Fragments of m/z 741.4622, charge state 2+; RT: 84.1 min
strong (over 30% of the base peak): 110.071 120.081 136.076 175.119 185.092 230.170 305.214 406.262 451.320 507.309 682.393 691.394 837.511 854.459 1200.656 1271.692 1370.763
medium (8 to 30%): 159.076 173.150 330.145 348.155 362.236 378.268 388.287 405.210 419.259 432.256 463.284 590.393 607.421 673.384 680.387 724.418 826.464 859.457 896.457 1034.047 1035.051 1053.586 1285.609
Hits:
1. (tmtpro)-TAAIAEVAK(tmtpro) (55%)
2. (tmtpro)-ASANARK(tmtpro)R (15%)
Fragment ions for the first candidate: y1 +K(tmtpro) (451.320) | b1 +(tmtpro)-T (406.262) | a1 (378.268) | cleaved tag (305.214)

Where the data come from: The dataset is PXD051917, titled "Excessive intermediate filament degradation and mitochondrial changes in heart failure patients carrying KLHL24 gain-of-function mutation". The sample was taken from Homo sapiens. Proteins were digested with trypsin. Spectra were recorded on Orbitrap Exploris 480 using HCD fragmentation.